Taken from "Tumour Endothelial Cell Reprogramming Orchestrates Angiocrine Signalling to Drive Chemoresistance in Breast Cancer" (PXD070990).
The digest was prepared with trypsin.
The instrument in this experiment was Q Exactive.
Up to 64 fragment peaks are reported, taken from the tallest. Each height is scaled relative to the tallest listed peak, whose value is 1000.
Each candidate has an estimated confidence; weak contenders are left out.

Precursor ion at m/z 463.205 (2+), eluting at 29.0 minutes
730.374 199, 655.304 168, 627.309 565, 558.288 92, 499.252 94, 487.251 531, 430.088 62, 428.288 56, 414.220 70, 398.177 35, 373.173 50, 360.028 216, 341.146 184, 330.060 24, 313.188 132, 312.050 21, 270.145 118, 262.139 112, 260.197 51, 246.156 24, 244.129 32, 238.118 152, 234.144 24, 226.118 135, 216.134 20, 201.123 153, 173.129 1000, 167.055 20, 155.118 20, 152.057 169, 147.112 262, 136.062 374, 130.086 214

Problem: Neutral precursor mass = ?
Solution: 924.395 Da. Working: subtract the proton mass 1.00728 from the m/z, then multiply by 2.

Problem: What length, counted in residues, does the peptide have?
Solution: 8 residues in total.

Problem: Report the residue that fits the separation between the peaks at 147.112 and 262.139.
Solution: Between the peaks lies a gap of 115.027, matching aspartate (D), for which the residue mass is 115.027.

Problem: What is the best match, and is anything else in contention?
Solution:
1) SLS(ph)APQDK [98%]

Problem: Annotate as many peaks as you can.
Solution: {"y1-17": 130.086, "y1": 147.112, "a2": 173.129, "b2": 201.123, "int(PQ)": 226.118, "y4^2": 244.129, "y2": 262.139, "b3-98": 270.145, "int(PQD)": 341.146, "y3-17": 373.173, "p-98^2": 414.220, "y4": 487.251, "y5": 558.288, "y6-98": 627.309}

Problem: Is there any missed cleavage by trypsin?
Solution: The peptide contains none.

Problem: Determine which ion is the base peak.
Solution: m/z 173.129: a2, the first 2 residues (SL), charge 1+, minus CO.

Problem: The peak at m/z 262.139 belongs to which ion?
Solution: That's y2 at m/z 262.139, in other words the last 2 residues (DK), charge 1+.

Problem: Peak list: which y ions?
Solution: y1, y2, y4 and y5.